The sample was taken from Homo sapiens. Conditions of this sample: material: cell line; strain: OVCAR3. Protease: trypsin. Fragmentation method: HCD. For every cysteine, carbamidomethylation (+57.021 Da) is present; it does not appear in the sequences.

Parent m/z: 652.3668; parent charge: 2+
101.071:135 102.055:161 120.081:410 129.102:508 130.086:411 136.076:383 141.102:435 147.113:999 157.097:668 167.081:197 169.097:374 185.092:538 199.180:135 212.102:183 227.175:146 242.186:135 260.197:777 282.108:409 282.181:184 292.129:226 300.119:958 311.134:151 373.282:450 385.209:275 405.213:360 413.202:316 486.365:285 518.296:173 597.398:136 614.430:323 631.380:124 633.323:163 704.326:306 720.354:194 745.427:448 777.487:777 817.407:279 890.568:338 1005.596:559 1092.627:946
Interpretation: [Carbamyl]-APSDLYQIILK [99%]
Formula: C60H98N14O18
Precursor mass error: +0.5 ppm
Taxon: Homo sapiens
Measured neutral mass: 1302.719 Da
Peaks accounted for:
ion	m/z
y1	147.113
internal PSD	300.119
y9	1092.627
y2	260.197
y6	777.487
internal PS-28	157.097
y8	1005.596
internal PS	185.092
y1-18	129.102
y3	373.282
y1-17	130.086
internal PSD-18	282.108
imm Y	136.076
internal LYQ	405.213
y7	890.568
y5	614.430
internal PSDL	413.202
internal PSDLYQ	704.326
y4	486.365
internal YQ	292.129
internal PS-18	167.081
b2	212.102
internal LYQI	518.296
internal II	227.175
y5-17	597.398
internal II-28	199.180
y2-18	242.186
imm Q	101.071